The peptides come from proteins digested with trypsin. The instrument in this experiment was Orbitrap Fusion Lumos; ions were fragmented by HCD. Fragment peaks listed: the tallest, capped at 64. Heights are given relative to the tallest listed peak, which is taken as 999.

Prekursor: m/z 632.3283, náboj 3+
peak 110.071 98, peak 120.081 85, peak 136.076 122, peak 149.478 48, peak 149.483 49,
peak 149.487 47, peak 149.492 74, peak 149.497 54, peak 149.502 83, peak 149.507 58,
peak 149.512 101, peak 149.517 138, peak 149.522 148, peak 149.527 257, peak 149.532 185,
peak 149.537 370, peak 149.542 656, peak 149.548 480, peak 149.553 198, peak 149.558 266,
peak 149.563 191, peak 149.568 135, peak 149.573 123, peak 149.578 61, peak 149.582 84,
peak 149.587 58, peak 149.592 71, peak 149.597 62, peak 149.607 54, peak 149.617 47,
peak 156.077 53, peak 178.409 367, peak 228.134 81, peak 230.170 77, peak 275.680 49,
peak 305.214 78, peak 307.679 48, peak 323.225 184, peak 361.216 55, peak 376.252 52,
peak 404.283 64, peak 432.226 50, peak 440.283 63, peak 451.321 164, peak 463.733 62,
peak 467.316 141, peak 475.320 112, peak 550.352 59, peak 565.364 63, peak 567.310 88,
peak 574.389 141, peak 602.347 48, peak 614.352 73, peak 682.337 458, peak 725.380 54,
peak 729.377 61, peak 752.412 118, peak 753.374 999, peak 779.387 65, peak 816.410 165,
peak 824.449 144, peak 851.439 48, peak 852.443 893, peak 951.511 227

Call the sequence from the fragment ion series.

The precursor appears at m/z 632.3283 with charge 3+; its neutral mass is 1893.963 Da.

y-ion ladder, read starting at the C-terminus, from H2O plus a proton (19.018):
y1 451.321: +432.303 = K(+304.21)
y2 614.352: +163.031 = M(+31.99)
y3 729.377: +115.025 = D
y4 816.410: +87.033 = S
Step from the final y ion to the whole peptide (MH+): 1078.56 = a gap (residues unknown)

b ladder from the N-terminus, baseline proton = 1.007:
b2 567.310: +566.303 = a gap that could be D + F, or M + M, after taking off the terminal +304.21
b3 682.337: +115.027 = D
b4 753.374: +71.037 = A
b5 852.443: +99.069 = V
b6 951.511: +99.068 = V

Given the precursor mass, the b ion at 951.511 and the y ion at 816.410 break bonds that are 128.06 apart: Q

These singly charged ions give only part of the sequence: [566.303 Da]DAVVQSDM(+31.99)K(+304.21).

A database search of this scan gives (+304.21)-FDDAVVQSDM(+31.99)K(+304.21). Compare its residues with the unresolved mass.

The gap of 566.303 is (+304.21)-FD, calculated 566.303.
Its calculated mass is 1893.964 Da, and the precursor gives 1893.963.

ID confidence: high, 90%
Fragment ions:
753.37: b4
852.44: b5
682.34: b3
951.51: b6
816.41: y4
451.32: y1
824.45: a5
567.31: b2
120.08: imm(F)
305.21: whole tag
614.35: y2
463.73: y5-H2O++
729.38: y3
725.38: a4
307.68: y2++